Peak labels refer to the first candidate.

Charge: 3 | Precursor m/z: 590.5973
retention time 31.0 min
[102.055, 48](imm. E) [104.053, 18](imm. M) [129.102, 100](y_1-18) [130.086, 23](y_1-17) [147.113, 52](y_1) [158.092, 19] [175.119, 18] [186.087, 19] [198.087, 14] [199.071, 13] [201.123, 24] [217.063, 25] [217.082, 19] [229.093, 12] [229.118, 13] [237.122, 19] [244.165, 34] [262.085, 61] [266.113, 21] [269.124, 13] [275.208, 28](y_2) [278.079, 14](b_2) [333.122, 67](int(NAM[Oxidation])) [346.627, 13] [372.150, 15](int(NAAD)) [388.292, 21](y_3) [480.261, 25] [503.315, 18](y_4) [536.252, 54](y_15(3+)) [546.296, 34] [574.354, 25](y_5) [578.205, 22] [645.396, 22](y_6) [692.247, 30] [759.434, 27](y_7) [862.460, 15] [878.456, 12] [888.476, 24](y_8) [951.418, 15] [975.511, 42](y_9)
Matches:
  M[Dioxidation]NAM[Oxidation]NNASENAADLKK, probability 85%
Formula: C68H116N22O29S2
Theoretical neutral mass: 1768.7720 Da
Matched intensity: 55%
Cleavages seen: 11 of 15
Precursor neutral mass: 1768.770 Da

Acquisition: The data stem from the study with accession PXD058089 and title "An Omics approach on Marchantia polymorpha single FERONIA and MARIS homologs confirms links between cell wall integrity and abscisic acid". Sampled organism(s): Marchantia polymorpha. Sample details: run type: fraction series; material: thallus with rhizoids; pooled conditions: Tak-1, Tak-2, Mpfer-1, Mpmri-1; extract: strong cation exchange fractionation; fraction: SCX fraction 5. Protease used: trypsin. Fragmentation was carried out by HCD, with Q Exactive Plus as the instrument.